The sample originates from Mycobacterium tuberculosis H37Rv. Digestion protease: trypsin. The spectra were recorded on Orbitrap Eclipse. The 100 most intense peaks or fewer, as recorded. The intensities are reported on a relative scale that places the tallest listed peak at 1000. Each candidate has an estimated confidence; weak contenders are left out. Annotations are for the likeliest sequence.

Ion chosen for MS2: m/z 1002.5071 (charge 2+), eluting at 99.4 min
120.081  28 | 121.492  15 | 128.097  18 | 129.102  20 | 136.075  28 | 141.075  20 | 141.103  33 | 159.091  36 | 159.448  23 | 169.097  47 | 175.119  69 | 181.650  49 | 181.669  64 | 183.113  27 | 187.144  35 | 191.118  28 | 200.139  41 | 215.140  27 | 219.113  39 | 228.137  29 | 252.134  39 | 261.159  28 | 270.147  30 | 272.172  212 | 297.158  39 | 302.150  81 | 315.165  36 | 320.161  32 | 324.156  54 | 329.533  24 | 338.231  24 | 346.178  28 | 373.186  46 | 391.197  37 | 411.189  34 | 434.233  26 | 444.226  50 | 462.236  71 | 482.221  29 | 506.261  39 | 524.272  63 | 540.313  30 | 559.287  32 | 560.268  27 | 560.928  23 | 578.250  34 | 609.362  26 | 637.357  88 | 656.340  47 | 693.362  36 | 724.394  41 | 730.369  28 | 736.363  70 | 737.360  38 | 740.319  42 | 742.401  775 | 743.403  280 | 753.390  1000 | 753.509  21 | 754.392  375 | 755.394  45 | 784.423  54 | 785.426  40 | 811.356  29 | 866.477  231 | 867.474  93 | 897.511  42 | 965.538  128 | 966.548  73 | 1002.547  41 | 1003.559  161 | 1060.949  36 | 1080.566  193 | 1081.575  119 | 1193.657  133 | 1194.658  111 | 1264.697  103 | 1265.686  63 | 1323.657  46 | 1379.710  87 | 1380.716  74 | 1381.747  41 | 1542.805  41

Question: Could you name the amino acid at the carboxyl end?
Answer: Arginine, symbol R.

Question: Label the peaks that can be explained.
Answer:
| m/z | ion |
|---|---|
| 175.119 | y1 +R |
| 272.172 | y2 +P |
| 559.287 | y5 +SAE |
| 656.340 | y6 +P |
| 753.390 | y7 +P |
| 866.477 | y8 +L |
| 965.538 | y9 +V |
| 1080.566 | y10 +D |
| 1193.657 | y11 +L |
| 1264.697 | y12 +A |
| 1379.710 | y13 +D |
| 1542.805 | y14 +Y |
| 219.113 | b2 +AF |
| 320.161 | b3 +T |
| 391.197 | b4 +A |
| 462.236 | b5 +A |
| 740.319 | b7 +YD |
| 811.356 | b8 +A |
| 736.363 | y7-NH3 |
| 302.150 | b3-H2O |
| 373.186 | b4-H2O |
| 444.226 | b5-H2O |
| 191.118 | a2 |
| 120.081 | Imm-F |
| 136.075 | Imm-Y |
| 737.360 | y7-NH3 isotope |
| 754.392 | y7 isotope |
| 755.394 | y7 2nd isotope |
| 867.474 | y8 isotope |
| 966.548 | y9 isotope |
| 1081.575 | y10 isotope |
| 1194.658 | y11 isotope |
| 1380.716 | y13 isotope |

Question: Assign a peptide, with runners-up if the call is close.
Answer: AFTAAYDALDVLPPSAEPR [very high]

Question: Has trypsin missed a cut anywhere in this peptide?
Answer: Zero missed sites.

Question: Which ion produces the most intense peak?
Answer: Assignment for m/z 753.390: y7, i.e. the last 7 residues (PPSAEPR), charge 1+.

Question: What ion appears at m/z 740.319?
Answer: The peak at m/z 740.319 comes from b7, that is, the first 7 residues (AFTAAYD), charge 1+.